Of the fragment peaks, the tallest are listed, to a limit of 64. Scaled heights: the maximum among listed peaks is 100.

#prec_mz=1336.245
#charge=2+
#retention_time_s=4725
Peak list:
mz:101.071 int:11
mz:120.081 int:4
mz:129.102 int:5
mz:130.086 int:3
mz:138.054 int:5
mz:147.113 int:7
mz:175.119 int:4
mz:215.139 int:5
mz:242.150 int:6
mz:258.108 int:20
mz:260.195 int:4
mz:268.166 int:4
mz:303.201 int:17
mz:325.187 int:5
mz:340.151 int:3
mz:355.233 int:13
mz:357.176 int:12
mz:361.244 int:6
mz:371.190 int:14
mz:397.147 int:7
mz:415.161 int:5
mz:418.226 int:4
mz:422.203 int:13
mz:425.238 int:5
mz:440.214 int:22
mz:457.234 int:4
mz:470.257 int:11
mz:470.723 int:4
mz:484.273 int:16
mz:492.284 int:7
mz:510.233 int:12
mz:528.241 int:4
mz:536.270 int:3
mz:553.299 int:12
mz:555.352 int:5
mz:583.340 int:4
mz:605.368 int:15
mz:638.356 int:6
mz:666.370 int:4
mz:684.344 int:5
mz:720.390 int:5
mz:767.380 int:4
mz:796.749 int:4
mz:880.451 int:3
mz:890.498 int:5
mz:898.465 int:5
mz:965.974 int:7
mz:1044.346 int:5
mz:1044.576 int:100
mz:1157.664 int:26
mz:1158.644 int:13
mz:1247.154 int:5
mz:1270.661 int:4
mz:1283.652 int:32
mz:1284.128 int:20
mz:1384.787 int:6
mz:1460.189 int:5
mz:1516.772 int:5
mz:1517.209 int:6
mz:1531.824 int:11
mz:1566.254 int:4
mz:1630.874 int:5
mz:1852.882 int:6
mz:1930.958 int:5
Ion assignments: y(1) +K (147.113); y(2) +L (260.195); y(3) +T (361.244); y(4) +M (492.284); y(5) +L (605.368); y(6) +D (720.390); y(8) +GL (890.498); y(10) +PG (1044.576); y(11) +L (1157.664); y(13) +NI (1384.787); b(3) +ILQ (355.233); b(4) +E (484.273); b(5) +V (583.340); y(1)-H2O (129.102); y(1)-NH3 (130.086); b(12)-NH3 (1270.661); a(5) (555.352); LPG internal (268.166); LPGG internal (325.187); QEV internal (357.176); LQE internal (371.190); PGGLD internal (440.214); LQEV internal (470.257); PGGLDL internal (553.299); imm. Q (101.071); imm. F (120.081)
Rank 1: ILQEVTAGQTVFNILPGGLDLMTLK [secure, 99%]
PTMs: none
Chemical formula: C121H203N29O36S
Calculated mass: 2670.4666 Da
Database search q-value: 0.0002
Protein: Platelet-activating factor acetylhydrolase 2, cytoplasmic (PAFAH2, Q99487)
Stretches of unproven order: I1-Q3, T6-F12, N13-I14, P16-G17, G18-L19

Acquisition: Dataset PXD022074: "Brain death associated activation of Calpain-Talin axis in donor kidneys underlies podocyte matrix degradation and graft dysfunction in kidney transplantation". The sample was taken from Homo sapiens. The digestion used trypsin. Acquisition was done on Q Exactive HF.